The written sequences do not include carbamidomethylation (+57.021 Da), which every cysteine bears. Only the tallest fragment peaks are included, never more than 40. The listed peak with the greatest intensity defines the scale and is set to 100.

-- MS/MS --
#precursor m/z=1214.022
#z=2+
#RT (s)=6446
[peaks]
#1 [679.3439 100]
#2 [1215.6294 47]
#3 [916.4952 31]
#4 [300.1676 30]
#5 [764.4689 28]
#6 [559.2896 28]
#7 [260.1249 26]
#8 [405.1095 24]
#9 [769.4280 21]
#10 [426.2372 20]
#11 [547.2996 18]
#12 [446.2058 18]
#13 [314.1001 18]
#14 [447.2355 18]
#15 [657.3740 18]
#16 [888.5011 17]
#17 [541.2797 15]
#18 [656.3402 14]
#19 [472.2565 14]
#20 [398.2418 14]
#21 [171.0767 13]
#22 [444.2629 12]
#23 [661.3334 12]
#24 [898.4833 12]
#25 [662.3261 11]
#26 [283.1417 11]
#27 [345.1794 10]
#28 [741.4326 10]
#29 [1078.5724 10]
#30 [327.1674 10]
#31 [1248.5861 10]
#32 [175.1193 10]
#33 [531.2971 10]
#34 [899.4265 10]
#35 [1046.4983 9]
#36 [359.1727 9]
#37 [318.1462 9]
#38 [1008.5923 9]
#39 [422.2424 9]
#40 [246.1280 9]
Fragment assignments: y_6 at 679.3439; y_8 at 899.4265; y_9 at 1046.4983; b_3 at 405.1095; y_3-NH3 at 345.1794; y_6-H2O at 661.3334; y_6-NH3 at 662.3261; int GYP at 318.1462; int PGYQ at 446.2058
Proposed peptides:
* N[Deamidated]ECLWTDM[Oxidation]LSNFGYPGYQSK (prob. 55%)
Measured neutral mass: 2426.029 Da

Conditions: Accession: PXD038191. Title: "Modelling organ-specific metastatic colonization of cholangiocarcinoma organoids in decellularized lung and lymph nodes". Sample: Homo sapiens. Conditions of this sample: material: decellularized lung tissue. Enzyme: trypsin. The instrument was Orbitrap Fusion Lumos, and the fragmentation method was HCD.